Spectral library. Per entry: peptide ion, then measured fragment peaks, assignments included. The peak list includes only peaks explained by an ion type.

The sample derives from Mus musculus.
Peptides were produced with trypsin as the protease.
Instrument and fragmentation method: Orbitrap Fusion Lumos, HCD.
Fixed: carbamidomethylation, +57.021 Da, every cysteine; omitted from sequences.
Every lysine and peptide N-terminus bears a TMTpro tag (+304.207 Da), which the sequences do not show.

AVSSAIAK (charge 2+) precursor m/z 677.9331
305.214 [67%] = intact tag
348.257 [25%] = a1
376.252 [97%] = b1
447.324 [17%] = a2
451.320 [93%] = y1
475.320 [68%] = b2
522.358 [93%] = y2
534.358 [13%] = a3
562.354 [28%] = b3
631.375 [9%] = b4-H2O
635.443 [42%] = y3
649.385 [36%] = b4
668.924 [10%] = precursor-H2O++
692.427 [17%] = a5
702.409 [21%] = b5-H2O
706.478 [31%] = y4
720.422 [100%] = b5
793.512 [26%] = y5
833.506 [93%] = b6
880.543 [60%] = y6
904.542 [52%] = b7
979.612 [34%] = y7
Posterior probability: 99%

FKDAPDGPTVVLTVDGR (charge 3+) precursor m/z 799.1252
175.119 [16%] = y1
232.141 [100%] = y2
305.215 [21%] = intact tag
452.285 [15%] = b1
500.310 [77%] = b3++
535.829 [23%] = b4++
641.869 [48%] = b6++
660.372 [14%] = y6
670.376 [17%] = b7++
759.433 [18%] = y7
1113.626 [75%] = y11
1325.701 [24%] = y13
1326.709 [25%] = y13 iso1
1396.746 [23%] = y14
1397.741 [24%] = y14 iso1
Posterior probability: 99%